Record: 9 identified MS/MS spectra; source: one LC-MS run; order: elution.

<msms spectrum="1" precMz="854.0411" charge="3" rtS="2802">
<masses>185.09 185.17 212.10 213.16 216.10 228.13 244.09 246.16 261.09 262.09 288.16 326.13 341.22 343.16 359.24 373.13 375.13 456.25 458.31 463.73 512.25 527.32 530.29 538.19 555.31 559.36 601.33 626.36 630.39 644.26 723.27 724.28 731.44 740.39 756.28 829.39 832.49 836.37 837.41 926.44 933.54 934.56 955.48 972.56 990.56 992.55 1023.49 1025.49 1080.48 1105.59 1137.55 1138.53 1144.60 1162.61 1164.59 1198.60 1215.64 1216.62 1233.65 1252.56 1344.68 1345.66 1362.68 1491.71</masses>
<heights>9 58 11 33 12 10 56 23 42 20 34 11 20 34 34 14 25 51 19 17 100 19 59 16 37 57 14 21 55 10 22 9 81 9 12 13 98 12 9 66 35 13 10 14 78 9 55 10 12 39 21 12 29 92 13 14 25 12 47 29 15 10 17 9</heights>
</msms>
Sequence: [+42.0106]-AM[+15.9949]NYNAK[+114.0429]DEVDGGPPC[+125.0477]APGGTAK (90%)
Annotated peaks: 212.10 [int(GGP)], 216.10 [int(GGT)], 261.09 [b2], 375.13 [b3], 463.73 [y9++], 512.25 [y10++], 530.29 [y6], 601.33 [y7], 829.39 [y8], 926.44 [y9], 1023.49 [y10], 1137.55 [y12], 1252.56 [y13]

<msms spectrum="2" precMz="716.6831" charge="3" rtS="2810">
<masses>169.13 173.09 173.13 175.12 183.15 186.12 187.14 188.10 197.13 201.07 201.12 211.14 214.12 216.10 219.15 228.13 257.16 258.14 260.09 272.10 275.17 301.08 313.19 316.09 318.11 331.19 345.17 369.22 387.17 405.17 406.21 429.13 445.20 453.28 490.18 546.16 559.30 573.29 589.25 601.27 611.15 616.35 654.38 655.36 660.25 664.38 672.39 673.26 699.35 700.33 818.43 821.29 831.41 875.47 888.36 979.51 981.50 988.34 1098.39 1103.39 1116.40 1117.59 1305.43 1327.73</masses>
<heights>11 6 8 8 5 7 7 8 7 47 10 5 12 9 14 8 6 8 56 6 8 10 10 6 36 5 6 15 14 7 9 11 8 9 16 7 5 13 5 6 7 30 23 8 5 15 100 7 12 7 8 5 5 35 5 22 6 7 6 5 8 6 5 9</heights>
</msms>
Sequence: SGDLGDM[Oxidation]EPLK[GG]GTTPLMQK (90%)
Matched intensity: 27% | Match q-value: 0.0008 | Order not fixed by the main ion series: S1-D3, L4-E8, P9-L10, P15-L16, Q18-K19
Annotated peaks: 257.16 [y2-H2O], 258.14 [y2-NH3], 260.09 [b3], 275.17 [y2], 406.21 [y3], 453.28 [int(PLK[GG])], 559.30 [y9++], 616.35 [y5], 655.36 [y11-H2O++], 664.38 [y11++], 818.43 [y7], 821.29 [b8], 875.47 [y8], 1117.59 [y9], 1327.73 [y11]

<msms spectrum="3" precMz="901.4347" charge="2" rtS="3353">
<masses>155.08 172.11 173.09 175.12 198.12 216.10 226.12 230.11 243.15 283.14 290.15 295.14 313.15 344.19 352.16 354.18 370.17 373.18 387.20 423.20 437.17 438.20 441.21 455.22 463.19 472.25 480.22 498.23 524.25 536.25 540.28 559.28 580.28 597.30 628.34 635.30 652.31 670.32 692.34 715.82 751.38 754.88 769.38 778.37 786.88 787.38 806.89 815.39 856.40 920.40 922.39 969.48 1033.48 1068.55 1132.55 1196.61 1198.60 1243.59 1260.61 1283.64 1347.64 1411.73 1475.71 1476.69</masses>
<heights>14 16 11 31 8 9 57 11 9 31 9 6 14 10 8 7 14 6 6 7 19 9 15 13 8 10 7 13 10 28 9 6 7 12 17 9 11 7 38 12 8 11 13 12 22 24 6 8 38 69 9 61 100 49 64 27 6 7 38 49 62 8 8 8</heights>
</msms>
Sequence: TAGPQSQVLC[+125.0477]GVVM[+15.9949]DR (90%)
Annotated peaks: 155.08 [b2-H2O], 173.09 [b2], 175.12 [y1], 198.12 [int(PQ-CO)], 216.10 [int(QS)], 226.12 [int(PQ)], 230.11 [b3], 283.14 [int(GPQ)], 290.15 [y2], 295.14 [int(PQS-H2O)], 313.15 [int(PQS)], 354.18 [int(AGPQ)], 370.17 [int(GPQS)], 373.18 [y3-CH4SO], 438.20 [b5-NH3], 441.21 [int(PQSQ)], 455.22 [b5], 472.25 [y4-CH4SO], 524.25 [b6-H2O], 536.25 [y4], 540.28 [int(PQSQV)], 628.34 [y6-CH4SO], 652.31 [b7-H2O], 670.32 [b7], 692.34 [y6], 751.38 [b8-H2O], 754.88 [y13-CH4SO++], 769.38 [b8], 778.37 [y13-NH3++], 786.88 [y13++], 787.38 [y13++ iso1], 815.39 [y14++], 856.40 [y7-CH4SO], 920.40 [y7], 969.48 [y8-CH4SO], 1033.48 [y8], 1068.55 [y9-CH4SO], 1132.55 [y9], 1196.61 [y10-CH4SO], 1243.59 [y10-NH3], 1260.61 [y10], 1283.64 [y11-CH4SO], 1347.64 [y11], 1475.71 [y12]

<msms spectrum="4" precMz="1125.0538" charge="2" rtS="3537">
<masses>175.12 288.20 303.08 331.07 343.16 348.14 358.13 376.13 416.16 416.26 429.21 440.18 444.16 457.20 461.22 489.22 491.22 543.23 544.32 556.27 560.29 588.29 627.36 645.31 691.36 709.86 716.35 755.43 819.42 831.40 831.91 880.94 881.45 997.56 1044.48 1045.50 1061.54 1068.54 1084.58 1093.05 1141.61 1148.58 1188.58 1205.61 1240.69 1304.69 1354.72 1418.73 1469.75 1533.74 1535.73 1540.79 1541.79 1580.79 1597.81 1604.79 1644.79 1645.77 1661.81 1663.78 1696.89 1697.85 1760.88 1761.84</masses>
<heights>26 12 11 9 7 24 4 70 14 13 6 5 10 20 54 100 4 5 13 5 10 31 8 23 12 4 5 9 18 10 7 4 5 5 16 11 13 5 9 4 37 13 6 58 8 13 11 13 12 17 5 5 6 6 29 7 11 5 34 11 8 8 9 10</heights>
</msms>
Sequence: C[+125.0477]FIVGADNVGSK[+114.0429]QM[+15.9949]QQIR (90%)
Annotated peaks: 175.12 [y1], 288.20 [y2], 343.16 [int(VGAD)], 348.14 [a2], 376.13 [b2], 416.26 [y3], 461.22 [a3], 489.22 [b3], 544.32 [y4], 560.29 [a4], 588.29 [b4], 627.36 [y5-CH4SO], 645.31 [b5], 691.36 [y5], 709.86 [y11++], 716.35 [b6], 819.42 [y6], 831.40 [y14++], 880.94 [y15++], 881.45 [y15++ iso1], 997.56 [y7-CH4SO], 1044.48 [b9], 1093.05 [parent-CH4SO++], 1141.61 [y9-CH4SO], 1148.58 [y8], 1188.58 [y9-NH3], 1205.61 [y9], 1240.69 [y10-CH4SO], 1304.69 [y10], 1354.72 [y11-CH4SO], 1418.73 [y11], 1469.75 [y12-CH4SO], 1533.74 [y12], 1540.79 [y13-CH4SO], 1541.79 [y13-CH4SO iso1], 1597.81 [y14-CH4SO], 1604.79 [y13], 1644.79 [y14-NH3], 1661.81 [y14], 1760.88 [y15]

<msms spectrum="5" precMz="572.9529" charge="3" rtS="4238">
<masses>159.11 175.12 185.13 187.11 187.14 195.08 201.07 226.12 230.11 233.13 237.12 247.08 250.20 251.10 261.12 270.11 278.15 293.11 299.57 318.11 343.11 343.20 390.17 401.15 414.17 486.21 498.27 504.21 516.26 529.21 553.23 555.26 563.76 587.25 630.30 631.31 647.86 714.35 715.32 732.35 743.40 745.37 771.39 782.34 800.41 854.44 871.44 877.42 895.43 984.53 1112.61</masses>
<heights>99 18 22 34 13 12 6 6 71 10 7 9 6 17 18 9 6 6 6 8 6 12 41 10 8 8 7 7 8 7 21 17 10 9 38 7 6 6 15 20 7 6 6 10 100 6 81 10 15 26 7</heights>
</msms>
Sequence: SVMDATQIAGLNC[+125.0477]LR (90%)
Annotated peaks: 159.11 [a2], 175.12 [y1], 185.13 [int(IA)], 187.11 [b2], 230.11 [int(TQ)], 247.08 [int(MD)], 318.11 [int(MDA)], 343.11 [int(NC[+125.0477])], 343.20 [int(TQI)], 486.21 [b5-H2O], 504.21 [b5], 516.26 [y3], 587.25 [b6-H2O], 630.30 [y4], 715.32 [b7-H2O], 743.40 [y5], 800.41 [y6], 871.44 [y7], 984.53 [y8], 1112.61 [y9]

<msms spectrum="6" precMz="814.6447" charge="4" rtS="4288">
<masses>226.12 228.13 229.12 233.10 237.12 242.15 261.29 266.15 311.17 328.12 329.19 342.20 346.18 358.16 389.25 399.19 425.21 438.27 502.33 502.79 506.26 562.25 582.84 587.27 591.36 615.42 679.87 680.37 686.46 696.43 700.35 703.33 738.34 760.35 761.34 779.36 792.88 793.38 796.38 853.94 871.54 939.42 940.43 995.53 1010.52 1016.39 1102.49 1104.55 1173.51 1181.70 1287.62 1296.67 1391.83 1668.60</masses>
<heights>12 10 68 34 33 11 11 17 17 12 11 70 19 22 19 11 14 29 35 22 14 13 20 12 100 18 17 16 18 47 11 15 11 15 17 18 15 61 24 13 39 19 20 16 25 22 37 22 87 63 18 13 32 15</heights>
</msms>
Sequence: TMLEDLGM[Oxidation]DDEGDDDPVPLPNVNAAILK[GG]K (90%)
Matched intensity: 41% | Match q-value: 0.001 | Order not fixed by the main ion series: T1-M2, E4-L6, M8-E11, G12-D15, P16-V17, P18-L19, P20-V22, N23-A24, K28-K29
Annotated peaks: 233.10 [b2], 311.17 [int(PNV)], 328.12 [int(DDP)], 346.18 [b3], 358.16 [int(LED)], 389.25 [y2], 425.21 [int(PNVN)], 502.33 [y3], 582.84 [y10-NH3++], 591.36 [y10++], 615.42 [y4], 686.46 [y5], 696.43 [y12++], 703.33 [b6], 760.35 [b7], 871.54 [y7], 995.53 [y18++], 1181.70 [y10], 1391.83 [y12], 1668.60 [b15]

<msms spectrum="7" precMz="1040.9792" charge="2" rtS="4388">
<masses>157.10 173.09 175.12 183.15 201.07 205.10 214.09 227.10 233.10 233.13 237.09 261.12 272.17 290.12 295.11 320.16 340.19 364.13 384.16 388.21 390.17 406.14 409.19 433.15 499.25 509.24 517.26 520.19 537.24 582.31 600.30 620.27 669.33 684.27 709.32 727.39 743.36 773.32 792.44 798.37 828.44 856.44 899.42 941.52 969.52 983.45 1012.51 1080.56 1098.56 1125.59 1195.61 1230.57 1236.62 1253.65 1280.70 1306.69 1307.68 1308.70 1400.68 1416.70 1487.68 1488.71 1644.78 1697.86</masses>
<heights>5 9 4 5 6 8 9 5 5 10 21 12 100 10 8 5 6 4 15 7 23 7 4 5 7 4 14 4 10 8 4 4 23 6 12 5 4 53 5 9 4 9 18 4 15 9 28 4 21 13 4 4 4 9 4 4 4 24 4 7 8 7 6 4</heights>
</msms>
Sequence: TMGFC[+125.0477]YQILTEPNADPR (90%)
Annotated peaks: 175.12 [y1], 205.10 [a2], 233.10 [b2], 272.17 [y2], 290.12 [b3], 433.15 [int(GFC[+125.0477])], 520.19 [int(C[+125.0477]YQ)], 669.33 [y6], 798.37 [y7], 899.42 [y8], 1012.51 [y9], 1125.59 [y10], 1236.62 [y11-NH3], 1253.65 [y11], 1416.70 [y12], 1644.78 [y13]

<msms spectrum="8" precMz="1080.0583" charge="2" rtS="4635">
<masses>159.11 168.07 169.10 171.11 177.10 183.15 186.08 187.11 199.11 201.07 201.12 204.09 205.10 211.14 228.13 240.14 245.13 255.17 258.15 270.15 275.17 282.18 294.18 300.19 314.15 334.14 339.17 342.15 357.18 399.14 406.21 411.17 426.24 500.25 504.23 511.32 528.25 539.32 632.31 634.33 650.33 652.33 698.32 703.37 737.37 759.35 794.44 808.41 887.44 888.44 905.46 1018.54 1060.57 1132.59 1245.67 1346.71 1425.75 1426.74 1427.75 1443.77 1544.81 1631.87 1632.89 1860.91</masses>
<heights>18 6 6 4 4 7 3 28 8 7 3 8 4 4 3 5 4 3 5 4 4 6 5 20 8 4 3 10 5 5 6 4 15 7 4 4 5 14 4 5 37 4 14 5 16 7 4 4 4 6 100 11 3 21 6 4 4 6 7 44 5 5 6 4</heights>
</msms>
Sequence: SVLC[+125.0477]STPTINIPASPFMQK (90%)
Annotated peaks: 159.11 [a2], 169.10 [b2-H2O], 171.11 [int(TP-CO)], 183.15 [int(IP-CO)], 187.11 [b2], 199.11 [int(TP)], 211.14 [int(IP)], 228.13 [int(IN)], 245.13 [int(PF)], 258.15 [y2-NH3], 275.17 [y2], 282.18 [b3-H2O], 300.19 [b3], 314.15 [int(LC[+125.0477]-CO)], 342.15 [int(LC[+125.0477])], 406.21 [y3], 426.24 [int(PTIN)], 500.25 [a4], 504.23 [int(PFMQ)], 528.25 [b4], 539.32 [int(PTINI)], 650.33 [y5], 698.32 [b6-H2O], 737.37 [y6], 808.41 [y7], 887.44 [y8-H2O], 888.44 [y8-NH3], 905.46 [y8], 1018.54 [y9], 1132.59 [y10], 1245.67 [y11], 1346.71 [y12], 1425.75 [y13-H2O], 1426.74 [y13-NH3], 1427.75 [y13-NH3 iso1], 1443.77 [y13], 1544.81 [y14]

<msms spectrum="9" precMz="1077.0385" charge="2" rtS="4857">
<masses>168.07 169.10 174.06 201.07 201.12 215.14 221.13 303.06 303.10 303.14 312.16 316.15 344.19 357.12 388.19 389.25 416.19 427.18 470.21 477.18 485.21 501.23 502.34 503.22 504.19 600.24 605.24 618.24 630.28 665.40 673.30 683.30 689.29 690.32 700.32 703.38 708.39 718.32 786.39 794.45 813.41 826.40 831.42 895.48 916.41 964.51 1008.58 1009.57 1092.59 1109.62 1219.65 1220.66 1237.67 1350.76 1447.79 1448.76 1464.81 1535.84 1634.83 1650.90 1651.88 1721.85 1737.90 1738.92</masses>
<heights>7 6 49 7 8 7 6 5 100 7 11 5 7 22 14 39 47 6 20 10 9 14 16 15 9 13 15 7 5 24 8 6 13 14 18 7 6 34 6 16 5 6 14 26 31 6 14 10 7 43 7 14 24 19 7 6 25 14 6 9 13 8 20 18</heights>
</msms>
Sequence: [Acetyl]-MELSDANLQTLTEYLK[GG]K (98%)
Matched intensity: 65% | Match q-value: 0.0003 | Order not fixed by the main ion series: K16-K17
Annotated peaks: 174.06 [b1], 201.12 [int(LS)], 215.14 [int(TL)], 303.10 [b2], 316.15 [int(LSD)], 388.19 [a3], 389.25 [y2], 416.19 [b3], 485.21 [b4-H2O], 502.34 [y3], 503.22 [b4], 600.24 [b5-H2O], 618.24 [b5], 665.40 [y4], 689.29 [b6], 794.45 [y5], 895.48 [y6], 916.41 [b8], 1008.58 [y7], 1092.59 [y8-NH3], 1109.62 [y8], 1219.65 [y9-H2O], 1220.66 [y9-NH3], 1237.67 [y9], 1350.76 [y10], 1447.79 [y11-NH3], 1464.81 [y11], 1535.84 [y12], 1650.90 [y13], 1737.90 [y14]

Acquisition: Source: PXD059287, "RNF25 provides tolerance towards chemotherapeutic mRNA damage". Sample from Homo sapiens. The study asks how cells tolerate RNA damage caused by the chemotherapeutic nucleoside analogue azacytidine, and identifies RNF25 as a resistance factor and GCN1/GCN2 as mediators of the integrated stress response. Triple-SILAC-labelled HAP1 cells of different genotypes (control AAVS, RNF25, GCN1 or GCN2 knockout) were treated with cytidine or azacytidine for 4 hours. Labels were pooled, and ubiquitylome (diGly) and phosphoproteome enrichments were analysed. SILAC HAP1 lysates (RIPA, 500 mM NaCl, sonication) pooled 1:1:1, acetone precipitated, trypsin digested; diGly antibody or TiO2 enrichment, SCX fractionation, StageTips; nanoLC C18 55 cm, DDA top15 HCD on Orbitrap. Digestion was done with trypsin. Fragmentation was carried out by HCD, with Q Exactive Plus as the instrument.